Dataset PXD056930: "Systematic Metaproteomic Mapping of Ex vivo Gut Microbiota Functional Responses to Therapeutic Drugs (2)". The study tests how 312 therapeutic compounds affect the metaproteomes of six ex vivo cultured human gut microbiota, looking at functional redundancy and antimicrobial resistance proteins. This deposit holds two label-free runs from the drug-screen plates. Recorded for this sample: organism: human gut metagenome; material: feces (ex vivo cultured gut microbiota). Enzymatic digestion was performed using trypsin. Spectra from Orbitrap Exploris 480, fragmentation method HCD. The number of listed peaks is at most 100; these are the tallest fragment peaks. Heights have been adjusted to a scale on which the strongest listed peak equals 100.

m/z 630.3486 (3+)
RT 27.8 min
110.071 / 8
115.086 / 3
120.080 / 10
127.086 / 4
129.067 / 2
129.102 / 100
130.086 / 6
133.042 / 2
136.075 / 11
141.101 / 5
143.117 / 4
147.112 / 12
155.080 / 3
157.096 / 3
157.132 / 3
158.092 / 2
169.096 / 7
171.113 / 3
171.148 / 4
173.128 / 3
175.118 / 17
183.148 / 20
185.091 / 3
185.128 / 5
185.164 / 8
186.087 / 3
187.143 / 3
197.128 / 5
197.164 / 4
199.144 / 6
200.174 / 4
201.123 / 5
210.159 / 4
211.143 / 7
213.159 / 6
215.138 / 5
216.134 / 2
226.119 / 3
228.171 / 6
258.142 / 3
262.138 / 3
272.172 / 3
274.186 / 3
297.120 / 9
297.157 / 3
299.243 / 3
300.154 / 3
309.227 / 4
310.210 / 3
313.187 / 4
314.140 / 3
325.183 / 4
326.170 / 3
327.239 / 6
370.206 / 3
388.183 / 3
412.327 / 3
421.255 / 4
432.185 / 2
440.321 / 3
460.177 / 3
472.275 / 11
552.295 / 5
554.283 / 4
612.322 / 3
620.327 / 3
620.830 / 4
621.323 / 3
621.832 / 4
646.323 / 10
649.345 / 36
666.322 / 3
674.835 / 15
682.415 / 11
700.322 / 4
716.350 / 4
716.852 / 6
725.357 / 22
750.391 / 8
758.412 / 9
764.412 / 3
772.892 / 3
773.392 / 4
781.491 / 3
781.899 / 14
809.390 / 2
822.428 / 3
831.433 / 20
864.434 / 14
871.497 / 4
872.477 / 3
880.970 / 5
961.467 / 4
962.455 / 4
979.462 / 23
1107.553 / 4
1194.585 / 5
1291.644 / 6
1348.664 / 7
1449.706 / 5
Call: KVVLTGPSKDNTPMFVR (very high)
Modified residues: none; Chemical formula: C84H141N23O24S; Theoretical neutral mass: 1888.0241 Da; Precursor mass error: -0.0 ppm; Intensity explained: 53%; Backbone bonds with an ion: 16 of 16; Observed mass: 1888.024 Da
Peak assignments:
m/z 120.08: imm F
m/z 127.09: GP-CO internal
m/z 155.08: GP internal
m/z 157.10: PS-CO internal
m/z 158.09: y1-NH3
m/z 171.15: VV-CO internal
m/z 175.12: y1
m/z 185.09: PS internal
m/z 185.16: VL-CO internal
m/z 187.14: LT-CO internal
m/z 197.13: LT-H2O internal
m/z 199.14: VV internal
m/z 200.17: a2
m/z 210.16: b2-H2O
m/z 211.14: b2-NH3
m/z 213.16: VL internal
m/z 215.14: LT internal
m/z 216.13: SK internal
m/z 228.17: b2
m/z 274.19: y2
m/z 299.24: a3
m/z 309.23: b3-H2O
m/z 310.21: b3-NH3
m/z 313.19: PSK internal
m/z 327.24: b3
m/z 370.21: GPSK internal
m/z 412.33: a4
m/z 421.26: y3
m/z 440.32: b4
m/z 552.30: y4
m/z 554.28: y9²⁺
m/z 646.32: y11²⁺
m/z 649.35: y5
m/z 666.32: y12-NH3²⁺
m/z 674.84: y12²⁺
m/z 716.35: y13-H2O²⁺
m/z 716.85: y13-NH3²⁺
m/z 725.36: y13²⁺
m/z 750.39: y6
m/z 772.89: y14-H2O²⁺
m/z 773.39: y14-NH3²⁺
m/z 781.90: y14²⁺
m/z 822.43: y15-H2O²⁺
m/z 831.43: y15²⁺
m/z 864.43: y7
m/z 880.97: y16²⁺
m/z 979.46: y8
m/z 1107.55: y9
m/z 1194.59: y10
m/z 1291.64: y11
m/z 1348.66: y12
m/z 1449.71: y13